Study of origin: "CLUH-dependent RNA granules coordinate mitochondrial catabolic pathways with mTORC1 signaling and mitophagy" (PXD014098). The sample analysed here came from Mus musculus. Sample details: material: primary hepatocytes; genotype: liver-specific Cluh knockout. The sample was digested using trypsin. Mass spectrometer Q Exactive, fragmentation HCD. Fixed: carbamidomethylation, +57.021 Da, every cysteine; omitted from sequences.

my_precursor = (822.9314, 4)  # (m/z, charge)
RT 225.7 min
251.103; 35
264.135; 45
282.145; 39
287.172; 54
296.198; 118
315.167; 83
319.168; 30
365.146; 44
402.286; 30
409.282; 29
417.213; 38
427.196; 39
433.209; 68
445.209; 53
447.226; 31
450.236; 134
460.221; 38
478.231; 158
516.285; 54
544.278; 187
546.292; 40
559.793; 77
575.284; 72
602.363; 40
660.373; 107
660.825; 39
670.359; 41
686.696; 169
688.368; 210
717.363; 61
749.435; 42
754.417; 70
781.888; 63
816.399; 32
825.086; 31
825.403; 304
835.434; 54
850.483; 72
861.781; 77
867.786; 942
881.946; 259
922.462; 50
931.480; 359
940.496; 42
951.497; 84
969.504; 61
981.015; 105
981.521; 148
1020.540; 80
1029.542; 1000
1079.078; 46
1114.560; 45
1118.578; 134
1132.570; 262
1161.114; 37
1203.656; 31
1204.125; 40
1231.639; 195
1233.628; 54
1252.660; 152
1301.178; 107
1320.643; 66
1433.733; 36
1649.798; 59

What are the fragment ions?
m/z 402.286: y3
m/z 602.363: y5
m/z 749.435: y6
m/z 850.483: y7
m/z 981.521: y8
m/z 1118.578: y9
m/z 559.793: y9 2+
m/z 1320.643: y11
m/z 660.825: y11 2+
m/z 1433.733: y12
m/z 717.363: y12 2+
m/z 781.888: y13 2+
m/z 1649.798: y14
m/z 825.403: y14 2+
m/z 881.946: y15 2+
m/z 931.480: y16 2+
m/z 981.015: y17 2+
m/z 1029.542: y18 2+
m/z 686.696: y18 3+
m/z 1079.078: y19 2+
m/z 1204.125: y21 2+
m/z 1252.660: y22 2+
m/z 835.434: y22 3+
m/z 1301.178: y23 2+
m/z 867.786: y23 3+
m/z 251.103: b2
m/z 365.146: b4
m/z 478.231: b5
m/z 575.284: b6
m/z 688.368: b7
m/z 969.504: b10
m/z 1132.570: b11
m/z 1231.639: b12
m/z 816.399: y14-H2O 2+
m/z 1020.540: y18-H2O 2+
m/z 460.221: b5-H2O
m/z 670.359: b7-H2O
m/z 951.497: b10-H2O
m/z 1114.560: b11-H2O
m/z 450.236: a5
m/z 660.373: a7
m/z 264.135: int. PPS-H2O
m/z 282.145: int. PPS
m/z 296.198: int. VPV
m/z 315.167: int. SGGL
m/z 409.282: int. PVVL
m/z 445.209: int. PPSY
m/z 447.226: int. PSYV
m/z 544.278: int. PPSYV

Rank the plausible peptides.
YSGGLPLPPSYVPVVLSELSDHMTFAERVK
Confidence: 99%

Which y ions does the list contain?
y3, y5, y6, y7, y8, y9, y11, y12, y13, y14, y15, y16, y17, y18, y19, y21, y22 and y23.

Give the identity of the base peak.
You are looking at y18 2+ at m/z 1029.542, which corresponds to the last 18 residues (PVVLSELSDHMTFAERVK), charge 2+.

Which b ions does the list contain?
b2, b4, b5, b6, b7, b10, b11 and b12.